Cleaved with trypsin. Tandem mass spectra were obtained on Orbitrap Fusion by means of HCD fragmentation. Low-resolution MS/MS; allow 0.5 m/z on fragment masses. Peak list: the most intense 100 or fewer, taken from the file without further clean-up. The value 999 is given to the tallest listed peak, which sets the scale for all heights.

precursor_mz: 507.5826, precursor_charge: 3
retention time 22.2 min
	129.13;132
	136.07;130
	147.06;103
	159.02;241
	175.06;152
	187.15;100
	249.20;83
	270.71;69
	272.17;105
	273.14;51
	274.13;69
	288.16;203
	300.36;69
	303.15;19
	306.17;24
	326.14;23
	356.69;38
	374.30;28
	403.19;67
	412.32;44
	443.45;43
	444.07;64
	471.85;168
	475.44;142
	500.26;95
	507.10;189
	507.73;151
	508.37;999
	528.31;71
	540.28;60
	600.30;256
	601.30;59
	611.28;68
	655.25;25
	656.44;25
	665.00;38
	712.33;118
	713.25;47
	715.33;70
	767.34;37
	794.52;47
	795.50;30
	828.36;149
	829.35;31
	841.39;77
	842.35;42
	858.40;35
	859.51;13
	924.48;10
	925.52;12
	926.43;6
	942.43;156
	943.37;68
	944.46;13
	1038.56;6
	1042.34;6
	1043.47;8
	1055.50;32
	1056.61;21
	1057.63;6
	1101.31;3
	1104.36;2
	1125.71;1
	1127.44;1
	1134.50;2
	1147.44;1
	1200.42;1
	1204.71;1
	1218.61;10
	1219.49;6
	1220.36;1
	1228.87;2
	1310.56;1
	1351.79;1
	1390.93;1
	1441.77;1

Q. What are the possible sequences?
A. SSQYLTETAHDLR
Confidence: 99%

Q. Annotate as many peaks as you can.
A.
- y2, 288.16
- y3, 403.19
- y4, 540.28
- y4 2+, 270.71
- y5, 611.28
- y5 2+, 306.17
- y6, 712.33
- y6 2+, 356.69
- y7, 841.39
- y8, 942.43
- y8 2+, 471.85
- y9, 1055.50
- y9 2+, 528.31
- y10, 1218.61
- b3, 303.15
- y7-H2O 2+, 412.32
- y8-H2O, 924.48
- y8-NH3, 925.52
- y9-NH3, 1038.56
- a2, 147.06
- y1 or b2, 175.06
- Imm-Y, 136.07
- y6 M+1, 713.25
- y7 M+1, 842.35
- y8-NH3 M+1, 926.43
- y8 M+1, 943.37
- y9 M+1, 1056.61
- y10 M+1, 1219.49

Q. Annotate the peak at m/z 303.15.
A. Identity of m/z 303.15: b3 - the first 3 residues (SSQ), charge 1+.

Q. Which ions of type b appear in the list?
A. b3.

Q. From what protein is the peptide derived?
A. Leucine--tRNA ligase, cytoplasmic (lars1.L, Q6AX83), residues 900 to 912.

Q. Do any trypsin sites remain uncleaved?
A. Missed cleavages: none.